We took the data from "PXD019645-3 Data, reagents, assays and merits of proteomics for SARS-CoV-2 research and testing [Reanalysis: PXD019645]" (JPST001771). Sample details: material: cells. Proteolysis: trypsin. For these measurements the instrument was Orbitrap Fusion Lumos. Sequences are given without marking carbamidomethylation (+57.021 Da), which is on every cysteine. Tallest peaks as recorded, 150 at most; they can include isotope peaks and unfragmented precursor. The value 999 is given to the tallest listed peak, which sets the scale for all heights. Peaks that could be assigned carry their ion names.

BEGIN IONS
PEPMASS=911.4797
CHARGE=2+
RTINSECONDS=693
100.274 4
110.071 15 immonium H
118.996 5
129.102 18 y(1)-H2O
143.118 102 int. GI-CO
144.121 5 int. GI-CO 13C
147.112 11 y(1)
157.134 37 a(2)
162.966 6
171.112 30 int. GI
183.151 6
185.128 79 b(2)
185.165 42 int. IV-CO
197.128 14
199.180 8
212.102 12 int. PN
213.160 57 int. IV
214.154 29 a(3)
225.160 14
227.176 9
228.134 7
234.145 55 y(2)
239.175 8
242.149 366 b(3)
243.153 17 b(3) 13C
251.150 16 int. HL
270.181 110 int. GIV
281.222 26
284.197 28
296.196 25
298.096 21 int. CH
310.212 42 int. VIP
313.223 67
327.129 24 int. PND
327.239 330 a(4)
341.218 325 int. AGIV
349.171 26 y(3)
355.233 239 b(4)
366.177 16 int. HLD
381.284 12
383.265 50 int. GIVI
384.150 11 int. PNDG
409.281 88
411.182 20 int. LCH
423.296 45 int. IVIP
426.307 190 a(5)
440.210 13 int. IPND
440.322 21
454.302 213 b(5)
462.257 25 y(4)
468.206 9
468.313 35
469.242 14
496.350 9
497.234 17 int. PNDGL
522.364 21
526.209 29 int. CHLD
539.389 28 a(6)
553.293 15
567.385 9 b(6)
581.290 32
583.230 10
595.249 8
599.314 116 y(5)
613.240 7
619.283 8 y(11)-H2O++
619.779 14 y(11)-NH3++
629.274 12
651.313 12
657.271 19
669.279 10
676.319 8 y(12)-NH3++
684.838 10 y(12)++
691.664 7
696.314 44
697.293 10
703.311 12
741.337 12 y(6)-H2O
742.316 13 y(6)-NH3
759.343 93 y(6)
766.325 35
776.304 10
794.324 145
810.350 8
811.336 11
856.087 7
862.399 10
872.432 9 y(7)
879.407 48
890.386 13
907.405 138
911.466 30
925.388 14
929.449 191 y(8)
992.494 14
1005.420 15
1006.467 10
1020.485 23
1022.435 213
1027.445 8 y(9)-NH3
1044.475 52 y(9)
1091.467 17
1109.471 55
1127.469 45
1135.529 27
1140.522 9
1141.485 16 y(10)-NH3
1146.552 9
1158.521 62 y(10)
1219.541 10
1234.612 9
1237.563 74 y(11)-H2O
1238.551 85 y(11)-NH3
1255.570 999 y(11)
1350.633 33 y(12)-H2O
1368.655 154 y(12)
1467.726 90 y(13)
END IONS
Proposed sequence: LAGIVIPNDGLCHLDSK [0.99]
Molecular formula: C79H132N22O25S; Calculated monoisotopic mass: 1820.9455 Da; Mass error: -0.3 ppm; Intensity explained: 75%; Bond coverage: 15 of 16; Residues whose order the peaks leave open: L1-A2